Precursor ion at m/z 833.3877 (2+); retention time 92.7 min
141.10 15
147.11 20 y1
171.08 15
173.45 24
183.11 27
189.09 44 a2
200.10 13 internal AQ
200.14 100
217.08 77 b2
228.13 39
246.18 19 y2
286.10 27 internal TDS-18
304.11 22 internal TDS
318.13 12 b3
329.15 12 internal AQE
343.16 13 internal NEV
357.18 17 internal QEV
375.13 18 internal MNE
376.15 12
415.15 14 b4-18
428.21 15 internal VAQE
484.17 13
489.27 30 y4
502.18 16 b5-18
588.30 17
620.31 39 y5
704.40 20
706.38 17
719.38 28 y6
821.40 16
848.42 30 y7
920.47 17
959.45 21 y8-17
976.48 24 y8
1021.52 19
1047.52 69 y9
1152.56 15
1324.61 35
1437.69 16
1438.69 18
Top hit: SETDSVAQEVMNEVK (confident)
Mods: none | Formula: C67H112N18O29S | Error: +2.7 ppm | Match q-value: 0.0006 | Protein match: Adhesion protein FadA (HMPREF0397_0399, D5RB14) | Organism: Fusobacterium nucleatum | Measured neutral mass: 1664.761 Da | Cleavage: one end was not made by the enzyme | Order not fixed by the main ion series: S1-E2, D4-V6, N12-E13

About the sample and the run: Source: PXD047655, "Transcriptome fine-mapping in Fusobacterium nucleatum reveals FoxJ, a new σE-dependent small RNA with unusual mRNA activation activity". The sample comes from Fusobacterium nucleatum subsp. nucleatum ATCC 23726. Digested with trypsin. Setup: Orbitrap Fusion, HCD.